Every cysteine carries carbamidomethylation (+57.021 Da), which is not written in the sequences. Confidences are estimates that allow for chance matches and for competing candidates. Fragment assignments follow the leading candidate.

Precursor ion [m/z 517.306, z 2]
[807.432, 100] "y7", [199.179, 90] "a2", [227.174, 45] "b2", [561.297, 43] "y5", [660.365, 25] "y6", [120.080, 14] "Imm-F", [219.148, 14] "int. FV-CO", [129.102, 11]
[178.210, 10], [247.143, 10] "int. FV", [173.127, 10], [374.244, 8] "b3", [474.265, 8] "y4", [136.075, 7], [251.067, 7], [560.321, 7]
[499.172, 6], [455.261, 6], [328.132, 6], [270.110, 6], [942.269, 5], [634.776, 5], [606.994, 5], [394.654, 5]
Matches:
1) LIFVSGLER | 0.99
PTMs: none; Molecular formula: C48H80N12O13; Monoisotopic mass: 1032.5968 Da; Intensity explained: 79%; Organism: Mycolicibacterium smegmatis

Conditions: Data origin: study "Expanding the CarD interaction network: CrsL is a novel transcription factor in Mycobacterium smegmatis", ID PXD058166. The analysed material came from Mycolicibacterium smegmatis. Proteins were subjected to digestion with trypsin. Acquisition: HCD on Orbitrap Fusion Lumos.